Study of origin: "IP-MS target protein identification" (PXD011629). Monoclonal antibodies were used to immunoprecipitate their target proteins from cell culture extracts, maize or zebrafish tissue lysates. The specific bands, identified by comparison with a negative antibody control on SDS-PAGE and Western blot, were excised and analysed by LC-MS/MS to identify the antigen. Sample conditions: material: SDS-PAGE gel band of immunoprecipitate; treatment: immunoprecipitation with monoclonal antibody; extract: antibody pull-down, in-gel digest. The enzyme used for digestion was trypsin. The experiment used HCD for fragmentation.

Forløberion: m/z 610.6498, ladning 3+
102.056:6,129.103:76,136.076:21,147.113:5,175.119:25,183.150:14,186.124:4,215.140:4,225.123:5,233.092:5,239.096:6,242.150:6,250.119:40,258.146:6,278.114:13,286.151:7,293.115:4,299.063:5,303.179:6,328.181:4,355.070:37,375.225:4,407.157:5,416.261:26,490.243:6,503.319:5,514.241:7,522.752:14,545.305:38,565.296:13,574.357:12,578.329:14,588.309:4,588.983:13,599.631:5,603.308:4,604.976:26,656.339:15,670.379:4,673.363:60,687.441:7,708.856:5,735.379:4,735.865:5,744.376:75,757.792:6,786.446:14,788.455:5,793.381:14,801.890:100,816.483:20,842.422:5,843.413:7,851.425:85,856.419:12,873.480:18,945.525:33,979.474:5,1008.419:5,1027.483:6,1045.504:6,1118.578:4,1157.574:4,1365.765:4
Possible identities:
1. KVDAREEESIQEIQR (confidence 0.99)
Modified residues: none
Chemical formula: C75H128N24O29
Intensity explained: 55%
Bonds covered: 11 of 14
Protein match: Zinc finger protein DPF3 (DPF3, Q92784)
Protein positions: 130-144
Precursor neutral mass: 1828.928 Da
Stretches of unproven order: R5-E8
Peak labels: 175.119: y1+ +R; 303.179: y2+ +Q; 416.261: y3+ +I; 545.305: y4+ +E; 673.363: y5+ +Q; 786.446: y6+ +I; 873.480: y7+ +S; 708.856: y11++; 744.376: y12++ +A; 801.890: y13++ +D; 851.425: y14++ +V; 522.752: b9++; 1157.574: b10+ +I; 286.151: y2-NH3+; 656.339: y5-NH3+; 328.181: y5-H2O++; 735.865: y12-NH3++; 793.381: y13-NH3++; 842.422: y14-H2O++; 514.241: b9-NH3++; 604.976: parent-NH3+++; 242.150: internal IQ; 102.056: Imm-E